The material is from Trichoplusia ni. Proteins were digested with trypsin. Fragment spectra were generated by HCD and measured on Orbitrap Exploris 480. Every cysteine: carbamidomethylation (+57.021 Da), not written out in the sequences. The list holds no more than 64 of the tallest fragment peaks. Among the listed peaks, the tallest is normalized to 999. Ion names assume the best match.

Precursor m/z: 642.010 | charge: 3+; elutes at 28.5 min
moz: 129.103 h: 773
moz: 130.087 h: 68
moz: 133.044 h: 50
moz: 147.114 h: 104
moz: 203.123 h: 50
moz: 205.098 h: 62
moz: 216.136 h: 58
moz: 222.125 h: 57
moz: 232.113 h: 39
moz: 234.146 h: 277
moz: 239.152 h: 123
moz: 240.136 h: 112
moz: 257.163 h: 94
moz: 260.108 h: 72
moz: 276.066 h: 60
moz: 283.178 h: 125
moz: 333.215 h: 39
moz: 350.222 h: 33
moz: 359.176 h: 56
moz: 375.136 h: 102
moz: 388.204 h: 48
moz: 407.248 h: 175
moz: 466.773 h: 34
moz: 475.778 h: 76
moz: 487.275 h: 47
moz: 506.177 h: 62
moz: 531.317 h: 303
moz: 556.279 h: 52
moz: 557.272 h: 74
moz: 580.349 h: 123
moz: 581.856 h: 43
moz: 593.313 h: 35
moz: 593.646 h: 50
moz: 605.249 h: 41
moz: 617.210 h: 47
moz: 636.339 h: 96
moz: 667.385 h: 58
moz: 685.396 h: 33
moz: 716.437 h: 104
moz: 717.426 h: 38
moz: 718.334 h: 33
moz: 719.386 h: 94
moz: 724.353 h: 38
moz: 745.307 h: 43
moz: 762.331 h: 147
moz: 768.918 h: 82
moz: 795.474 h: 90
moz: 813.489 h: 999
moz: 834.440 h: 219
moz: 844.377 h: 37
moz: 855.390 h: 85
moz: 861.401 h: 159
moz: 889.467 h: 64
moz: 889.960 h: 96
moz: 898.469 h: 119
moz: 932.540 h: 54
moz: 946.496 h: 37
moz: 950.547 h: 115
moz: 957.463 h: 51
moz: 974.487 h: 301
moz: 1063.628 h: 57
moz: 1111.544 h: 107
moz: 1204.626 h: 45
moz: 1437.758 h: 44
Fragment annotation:
147.114	y1
234.146	y2
333.215	y3
531.317	y5
716.437	y7
813.489	y8
407.248	y8²⁺
950.547	y9
475.778	y9²⁺
1063.628	y10
581.856	y11²⁺
1437.758	y13
719.386	y13²⁺
768.918	y14²⁺
834.440	y15²⁺
898.469	y16²⁺
257.163	b2
388.204	b3
487.275	b4
762.331	b6
861.401	b7
974.487	b8
1111.544	b9
556.279	b9²⁺
889.467	b16²⁺
129.103	y1-H2O
130.087	y1-NH3
216.136	y2-H2O
795.474	y8-H2O
932.540	y9-H2O
466.773	y9-H2O²⁺
889.960	y16-NH3²⁺
239.152	b2-H2O
240.136	b2-NH3
745.307	b6-NH3
844.377	b7-NH3
957.463	b8-NH3
946.496	a8
636.339	prec-NH3³⁺
232.113	int(QM-CO)
260.108	int(QM)
276.066	int(CD)
283.178	int(PGK)
350.222	int(VLH)
359.176	int(QMV)
375.136	int(VCD)
506.177	int(MVCD)
580.349	int(PGKPTV)
133.044	C(cam) immonium
Assignment: KQMVCDVLHPGKPTVSK, probability 0.99
Chemical formula: C83H142N24O24S2
Calculated monoisotopic mass: 1923.0070 Da
Backbone bonds with an ion: 13 of 16
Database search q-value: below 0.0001
Protein match: 40S ribosomal protein S24 (LOC113494829, A0A7E5VLP1)
Location: 22-38
Order not fixed by the main ion series: C5-D6, G11-K12, P13-T14